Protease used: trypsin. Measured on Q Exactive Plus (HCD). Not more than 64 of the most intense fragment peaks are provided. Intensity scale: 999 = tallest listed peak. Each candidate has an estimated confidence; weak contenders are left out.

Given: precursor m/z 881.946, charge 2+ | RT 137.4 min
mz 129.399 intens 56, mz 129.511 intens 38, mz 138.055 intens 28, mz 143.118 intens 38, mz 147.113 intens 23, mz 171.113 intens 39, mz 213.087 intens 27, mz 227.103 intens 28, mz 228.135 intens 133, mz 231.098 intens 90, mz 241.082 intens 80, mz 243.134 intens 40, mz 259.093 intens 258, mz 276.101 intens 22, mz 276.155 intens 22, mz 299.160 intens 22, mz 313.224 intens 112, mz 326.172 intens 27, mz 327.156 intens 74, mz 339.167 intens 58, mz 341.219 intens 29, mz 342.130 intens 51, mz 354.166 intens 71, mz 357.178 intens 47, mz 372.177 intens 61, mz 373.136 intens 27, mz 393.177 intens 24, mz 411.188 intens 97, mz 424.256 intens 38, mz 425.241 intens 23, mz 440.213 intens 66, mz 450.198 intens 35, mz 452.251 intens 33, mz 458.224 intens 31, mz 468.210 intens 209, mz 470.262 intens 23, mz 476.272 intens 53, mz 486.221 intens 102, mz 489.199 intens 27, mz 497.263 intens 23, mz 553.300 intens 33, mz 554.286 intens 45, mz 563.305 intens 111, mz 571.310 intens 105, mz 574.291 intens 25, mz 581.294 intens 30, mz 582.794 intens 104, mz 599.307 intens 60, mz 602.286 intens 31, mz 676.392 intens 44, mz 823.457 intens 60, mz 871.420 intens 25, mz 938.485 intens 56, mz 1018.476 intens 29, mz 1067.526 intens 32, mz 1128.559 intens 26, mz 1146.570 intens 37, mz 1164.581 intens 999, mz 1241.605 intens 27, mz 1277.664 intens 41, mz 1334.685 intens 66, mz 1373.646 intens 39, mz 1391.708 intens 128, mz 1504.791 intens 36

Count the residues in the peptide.
It has 16 residues.

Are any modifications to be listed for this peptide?
No, there is none to report.

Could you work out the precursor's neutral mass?
It is 1761.877 Da, since (m/z − 1.00728) × 2 gives that value.

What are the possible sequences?
EELGGLPEDFLSSLEK - almost certain

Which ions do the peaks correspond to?
  1164.581 y10
  259.093 b2
  468.210 b5-H2O
  228.135 int. LGG
  1391.708 y13
  563.305 y5
  571.310 a6
  582.794 y10^2+
  486.221 b5
  411.188 b4-H2O
  231.098 a2
  241.082 b2-H2O
  354.166 b3-H2O
  1334.685 y12
  372.177 b3
  599.307 b6
  823.457 y7
  938.485 y8
  476.272 y4
  342.130 int. PED
  357.178 int. ELGG
  676.392 y6
  1277.664 y11
  243.134 int. EL
  171.113 int. LG
  143.118 int. LG-CO
  1146.570 y10-H2O
  1504.791 y14
  1067.526 y9
  602.286 int. PEDFL
  458.224 a5
  581.294 b6-H2O
  341.219 int. LGGL
  227.103 int. PE
  489.199 int. PEDF
  147.113 y1
  276.155 y2

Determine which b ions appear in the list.
b2, b3, b5 and b6.